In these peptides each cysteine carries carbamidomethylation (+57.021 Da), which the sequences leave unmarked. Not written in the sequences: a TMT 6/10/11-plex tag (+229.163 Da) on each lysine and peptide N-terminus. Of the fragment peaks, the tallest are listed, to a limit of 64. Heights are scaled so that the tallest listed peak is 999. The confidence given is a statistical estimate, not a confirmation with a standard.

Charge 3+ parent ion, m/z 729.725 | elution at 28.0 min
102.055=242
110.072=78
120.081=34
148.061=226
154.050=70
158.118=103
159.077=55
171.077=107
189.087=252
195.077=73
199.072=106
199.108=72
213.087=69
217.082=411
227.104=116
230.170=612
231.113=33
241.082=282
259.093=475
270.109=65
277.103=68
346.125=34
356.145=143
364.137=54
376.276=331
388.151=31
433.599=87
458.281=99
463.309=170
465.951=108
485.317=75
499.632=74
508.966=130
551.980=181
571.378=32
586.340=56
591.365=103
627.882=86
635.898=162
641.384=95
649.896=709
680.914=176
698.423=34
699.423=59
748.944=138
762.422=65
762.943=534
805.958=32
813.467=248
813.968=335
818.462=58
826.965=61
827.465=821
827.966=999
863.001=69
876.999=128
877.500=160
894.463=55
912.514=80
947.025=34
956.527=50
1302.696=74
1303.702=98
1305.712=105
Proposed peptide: KRPEVTEPEEVASEE (99%)
Formula: C88[13C]8H157N21[15N]2O34; Monoisotopic mass: 2186.1472 Da; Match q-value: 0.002; Observed mass: 2186.153 Da; Stretches of unproven order: K1-E4, V5-E7
Peaks accounted for: 148.061 y1, 277.103 y2, 364.137 y3, 485.317 b4++, 649.896 b7++, 698.423 b8++, 762.943 b9++, 827.465 b10++, 876.999 b11++, 912.514 b12++, 259.093 y2-H2O, 346.125 y3-H2O, 641.384 b7-NH3++, 818.462 b10-H2O++, 947.025 b13-H2O++, 356.145 internal EPE, 102.055 imm(E), 230.170 intact tag, 827.966 b10++ iso1, 877.500 b11++ iso1

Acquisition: The sample is from Mus musculus. Digestion was done with trypsin. Mass spectrometer Q Exactive, fragmentation HCD.